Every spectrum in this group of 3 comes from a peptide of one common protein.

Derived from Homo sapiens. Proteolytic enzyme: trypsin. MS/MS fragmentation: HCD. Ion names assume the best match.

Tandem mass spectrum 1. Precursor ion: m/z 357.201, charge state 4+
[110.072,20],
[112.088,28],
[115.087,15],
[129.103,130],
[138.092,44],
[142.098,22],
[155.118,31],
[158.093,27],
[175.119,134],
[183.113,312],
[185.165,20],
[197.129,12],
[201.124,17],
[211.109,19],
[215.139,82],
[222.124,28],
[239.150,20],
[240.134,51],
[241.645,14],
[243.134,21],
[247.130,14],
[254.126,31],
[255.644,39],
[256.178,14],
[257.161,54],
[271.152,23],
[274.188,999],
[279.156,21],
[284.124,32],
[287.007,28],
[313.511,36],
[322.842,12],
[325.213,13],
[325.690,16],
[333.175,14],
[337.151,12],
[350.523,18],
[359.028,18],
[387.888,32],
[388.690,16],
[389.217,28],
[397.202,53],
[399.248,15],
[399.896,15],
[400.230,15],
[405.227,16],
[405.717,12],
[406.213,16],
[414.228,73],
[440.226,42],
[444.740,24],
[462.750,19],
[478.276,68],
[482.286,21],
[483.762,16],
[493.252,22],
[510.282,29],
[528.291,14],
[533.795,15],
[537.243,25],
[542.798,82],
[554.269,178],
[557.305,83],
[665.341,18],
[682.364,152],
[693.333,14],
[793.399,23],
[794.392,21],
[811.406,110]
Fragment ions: y1 +R at 175.12; y2 +V at 274.19; y3 +D at 389.22; y5 +PA at 557.31; y5 2+ at 279.16; y7 2+ +NR at 414.23; y8 2+ +K at 478.28; y9 2+ +E at 542.80; y10 3+ +I at 399.90; y1-NH3 at 158.09; y2-H2O at 256.18; y2-NH3 at 257.16; y7-H2O 2+ at 405.23; y7-NH3 2+ at 405.72; y9-H2O 2+ at 533.80; b2-H2O at 211.11; b9-H2O 2+ at 510.28; a2 at 201.12; internal IE-CO at 215.14; internal IE at 243.13; internal NR at 271.15; internal PAD at 284.12; internal KNR at 399.25; internal RPAD at 440.23; internal EKNR at 528.29; imm(R-NH3) at 112.09; y10 3+ isotope at 400.23
Putative peptide: EVIEKNRPADVR
Confidence: 0.99

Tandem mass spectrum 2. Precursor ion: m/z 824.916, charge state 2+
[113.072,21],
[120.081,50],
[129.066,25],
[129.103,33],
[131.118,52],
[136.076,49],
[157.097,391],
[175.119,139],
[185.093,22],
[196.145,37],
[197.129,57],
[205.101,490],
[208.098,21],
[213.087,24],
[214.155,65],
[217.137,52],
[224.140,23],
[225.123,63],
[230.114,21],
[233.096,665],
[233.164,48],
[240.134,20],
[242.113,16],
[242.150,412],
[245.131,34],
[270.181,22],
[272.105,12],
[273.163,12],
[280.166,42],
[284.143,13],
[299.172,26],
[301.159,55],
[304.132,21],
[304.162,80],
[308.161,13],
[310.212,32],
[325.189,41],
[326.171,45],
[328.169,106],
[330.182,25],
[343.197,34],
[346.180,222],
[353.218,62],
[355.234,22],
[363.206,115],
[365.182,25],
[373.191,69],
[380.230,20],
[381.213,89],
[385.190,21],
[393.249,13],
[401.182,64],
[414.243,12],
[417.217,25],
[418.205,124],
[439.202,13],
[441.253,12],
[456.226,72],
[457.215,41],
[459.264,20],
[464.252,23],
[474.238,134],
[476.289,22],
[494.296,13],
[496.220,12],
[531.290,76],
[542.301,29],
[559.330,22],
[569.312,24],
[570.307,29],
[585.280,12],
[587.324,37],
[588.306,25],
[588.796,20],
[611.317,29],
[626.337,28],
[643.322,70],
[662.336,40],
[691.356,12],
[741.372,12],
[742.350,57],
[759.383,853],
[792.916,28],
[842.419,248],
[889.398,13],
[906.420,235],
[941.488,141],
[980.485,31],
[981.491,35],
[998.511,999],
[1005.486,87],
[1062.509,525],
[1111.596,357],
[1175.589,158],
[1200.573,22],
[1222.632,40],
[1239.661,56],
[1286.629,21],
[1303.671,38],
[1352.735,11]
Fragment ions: y1 +R at 175.12; y2 +E at 304.16; y3 +N at 418.21; y4 +L at 531.29; y5 +M at 662.34; y6 +P at 759.38; y7 +M(+15.99) at 906.42; y8 +V at 1005.49; y9 +G at 1062.51; y10 +I at 1175.59; y10 2+ at 588.31; b2 +TM at 233.10; b3 +L at 346.18; b4 +Q at 474.24; b5 +I at 587.32; y3-NH3 at 401.18; y6-H2O at 741.37; y6-NH3 at 742.35; y7-CH4SO at 842.42; y7-NH3 at 889.40; y8-CH4SO at 941.49; y9-CH4SO at 998.51; y10-CH4SO at 1111.60; y11-CH4SO at 1239.66; y11-NH3 at 1286.63; y11-H2O 2+ at 643.32; y12-CH4SO at 1352.74; b3-H2O at 328.17; b4-H2O at 456.23; b4-NH3 at 457.22; b5-H2O at 569.31; b6-H2O at 626.34; a2 at 205.10; a5 at 559.33; precursor-CH4SO 2+ at 792.92; internal GV-CO at 129.10; internal GV at 157.10; internal LQ-CO at 214.16; internal ML-CO at 217.14; internal LQ at 242.15; internal ML at 245.13; internal IGV at 270.18; internal QIG at 299.17; internal GVM(+15.99) at 304.13; internal LQI at 355.23; internal MLQ at 373.19; internal IGVM(+15.99) at 417.22
Putative peptide: TMLQIGVM(+15.99)PMLNER
Confidence: 0.99

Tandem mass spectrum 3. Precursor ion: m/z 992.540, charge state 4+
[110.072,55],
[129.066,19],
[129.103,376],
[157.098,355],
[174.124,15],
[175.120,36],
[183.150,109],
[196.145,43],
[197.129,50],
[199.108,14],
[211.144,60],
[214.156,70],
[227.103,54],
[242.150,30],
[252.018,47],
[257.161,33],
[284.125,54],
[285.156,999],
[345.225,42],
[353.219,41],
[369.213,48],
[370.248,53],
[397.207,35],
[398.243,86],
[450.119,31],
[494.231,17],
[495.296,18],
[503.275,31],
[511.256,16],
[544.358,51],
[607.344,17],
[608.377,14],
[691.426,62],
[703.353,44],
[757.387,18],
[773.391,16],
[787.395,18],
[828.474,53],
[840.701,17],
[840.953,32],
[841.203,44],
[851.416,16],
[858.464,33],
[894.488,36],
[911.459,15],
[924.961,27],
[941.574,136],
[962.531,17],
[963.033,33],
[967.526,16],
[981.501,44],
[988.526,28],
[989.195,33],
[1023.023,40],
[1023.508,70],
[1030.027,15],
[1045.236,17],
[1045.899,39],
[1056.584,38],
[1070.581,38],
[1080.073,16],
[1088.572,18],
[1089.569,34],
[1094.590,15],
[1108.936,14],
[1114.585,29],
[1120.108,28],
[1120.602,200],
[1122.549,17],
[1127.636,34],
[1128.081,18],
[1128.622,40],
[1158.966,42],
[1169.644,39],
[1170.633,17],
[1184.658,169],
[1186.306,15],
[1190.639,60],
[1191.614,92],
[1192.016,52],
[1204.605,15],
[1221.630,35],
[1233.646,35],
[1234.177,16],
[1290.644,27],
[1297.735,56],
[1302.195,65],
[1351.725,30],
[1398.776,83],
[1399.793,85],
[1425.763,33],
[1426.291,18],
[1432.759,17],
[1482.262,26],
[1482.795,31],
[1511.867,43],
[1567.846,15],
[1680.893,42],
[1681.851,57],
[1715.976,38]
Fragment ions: y1 +R at 175.12; y3 +GL at 345.23; y5 +AK at 544.36; y6 +F at 691.43; y7 +H at 828.47; y8 +L at 941.57; y9 +D at 1056.58; y10 +A at 1127.64; y11 +G at 1184.66; y12 +I at 1297.74; y13 +T at 1398.78; y14 +L at 1511.87; y16 +GF at 1715.98; y18 2+ +HA at 962.53; y23 2+ at 1233.65; y24 2+ +H at 1302.20; y25 2+ +V at 1351.73; y27 2+ +NF at 1482.26; y27 3+ at 988.53; y29 3+ +GI at 1045.24; y31 3+ +PE at 1120.60; y33 3+ +PL at 1190.64; b2 +GV at 157.10; b3 +Q at 285.16; b4 +I at 398.24; b5 +P at 495.30; b6 +L at 608.38; a2 at 129.10; a3 at 257.16; a4 at 370.25; internal AG at 129.07; internal IP-CO at 183.15; internal PE-CO at 199.11; internal IP at 211.14; internal QI-CO at 214.16; internal PE at 227.10; internal QI at 242.15; internal PEG at 284.13; internal LPEG at 397.21; internal PLPEGI at 607.34; imm(H) at 110.07; y18 2+ isotope at 963.03
Putative peptide: GVQIPLPEGINFVHEVVTNHAGFLTIGADLHFAKGLR
Confidence: 0.99

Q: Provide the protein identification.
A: Phospholipid transfer protein (PLTP, P55058).

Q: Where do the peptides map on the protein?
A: TMLQIGVMPMLNER (416-429), GVQIPLPEGINFVHEVVTNHAGFLTIGADLHFAKGLR (433-469), EVIEKNRPADVR (470-481).

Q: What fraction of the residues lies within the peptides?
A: 13% of the sequence (63 out of 493 residues).